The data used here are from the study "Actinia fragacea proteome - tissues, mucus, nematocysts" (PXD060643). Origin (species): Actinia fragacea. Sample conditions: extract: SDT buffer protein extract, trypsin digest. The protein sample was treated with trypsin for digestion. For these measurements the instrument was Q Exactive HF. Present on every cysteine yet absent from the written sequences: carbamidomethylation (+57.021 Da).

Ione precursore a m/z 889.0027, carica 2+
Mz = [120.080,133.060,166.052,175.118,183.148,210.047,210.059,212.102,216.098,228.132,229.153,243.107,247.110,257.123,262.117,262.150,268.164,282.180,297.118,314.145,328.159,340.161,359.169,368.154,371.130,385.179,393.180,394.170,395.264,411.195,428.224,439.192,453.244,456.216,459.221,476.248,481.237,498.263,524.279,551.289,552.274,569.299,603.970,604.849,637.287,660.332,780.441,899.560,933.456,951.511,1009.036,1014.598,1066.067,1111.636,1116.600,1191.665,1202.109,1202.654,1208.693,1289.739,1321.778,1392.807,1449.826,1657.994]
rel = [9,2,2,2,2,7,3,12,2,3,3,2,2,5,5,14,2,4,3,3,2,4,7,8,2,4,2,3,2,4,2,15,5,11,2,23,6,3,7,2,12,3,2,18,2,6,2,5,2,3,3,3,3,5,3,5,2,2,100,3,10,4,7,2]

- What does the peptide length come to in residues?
  The peptide has 18 residues.

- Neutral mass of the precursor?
  That works out to 1775.991 Da: (m/z − 1.00728) × 2.

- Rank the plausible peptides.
  AANAGALPPDLSLINLAR, very strong

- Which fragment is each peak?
  175.118 -> y1 | 228.132 -> internal IN | 243.107 -> internal NAG | 257.123 -> b3 | 282.180 -> internal ALP | 314.145 -> internal ANAG | 328.159 -> b4 | 368.154 -> b5-17 | 385.179 -> b5 | 428.224 -> a6 | 439.192 -> b6-17 | 456.216 -> b6 | 551.289 -> b7-18 | 552.274 -> b7-17 | 569.299 -> b7 | 604.849 -> y11^2+ | 899.560 -> y8 | 1014.598 -> y9 | 1111.636 -> y10 | 1191.665 -> y11-17 | 1208.693 -> y11 | 1321.778 -> y12 | 1392.807 -> y13 | 1449.826 -> y14

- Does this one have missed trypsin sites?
  Zero missed sites.

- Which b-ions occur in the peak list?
  b3, b4, b5, b6 and b7.

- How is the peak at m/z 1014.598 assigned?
  m/z 1014.598 corresponds to y9, i.e. the last 9 residues (DLSLINLAR), charge 1+.